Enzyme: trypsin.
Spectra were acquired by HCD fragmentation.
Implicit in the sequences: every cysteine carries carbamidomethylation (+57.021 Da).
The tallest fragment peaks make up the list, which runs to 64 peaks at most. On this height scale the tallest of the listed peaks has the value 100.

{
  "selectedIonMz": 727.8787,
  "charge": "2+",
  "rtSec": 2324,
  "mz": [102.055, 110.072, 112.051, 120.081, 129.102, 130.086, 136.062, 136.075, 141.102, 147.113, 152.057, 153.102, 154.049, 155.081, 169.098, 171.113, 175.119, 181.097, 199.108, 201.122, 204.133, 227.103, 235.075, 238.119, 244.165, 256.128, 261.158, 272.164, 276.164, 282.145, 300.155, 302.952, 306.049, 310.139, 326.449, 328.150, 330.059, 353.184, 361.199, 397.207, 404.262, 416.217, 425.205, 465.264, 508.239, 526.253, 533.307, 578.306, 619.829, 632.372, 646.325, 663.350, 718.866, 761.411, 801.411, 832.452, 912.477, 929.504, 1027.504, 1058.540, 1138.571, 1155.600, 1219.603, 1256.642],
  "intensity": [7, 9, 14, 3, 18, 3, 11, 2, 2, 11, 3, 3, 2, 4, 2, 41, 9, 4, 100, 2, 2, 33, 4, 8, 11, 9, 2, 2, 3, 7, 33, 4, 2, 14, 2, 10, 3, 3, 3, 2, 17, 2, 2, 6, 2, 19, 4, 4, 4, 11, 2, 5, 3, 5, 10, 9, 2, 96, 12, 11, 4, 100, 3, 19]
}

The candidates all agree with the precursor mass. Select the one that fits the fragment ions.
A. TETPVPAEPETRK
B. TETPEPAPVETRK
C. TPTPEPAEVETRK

C (TPTPEPAEVETRK).

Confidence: 0.99
Peak assignments:
* 102.055 = immonium E
* 129.102 = y1-H2O
* 130.086 = y1-NH3
* 141.102 = int PA-CO
* 147.113 = y1
* 169.098 = int PA
* 171.113 = a2
* 181.097 = b2-H2O
* 199.108 = b2
* 227.103 = int PE
* 282.145 = b3-H2O
* 300.155 = b3
* 310.139 = int TPE-H2O
* 328.150 = int TPE
* 397.207 = b4
* 404.262 = y3
* 425.205 = int PTPE
* 508.239 = b5-H2O
* 526.253 = b5
* 533.307 = y4
* 578.306 = y10++
* 619.829 = y11-H2O++
* 632.372 = y5
* 718.866 = precursor-H2O++
* 761.411 = y6
* 832.452 = y7
* 912.477 = y8-NH3
* 929.504 = y8
* 1058.540 = y9
* 1138.571 = y10-NH3
* 1155.600 = y10
* 1256.642 = y11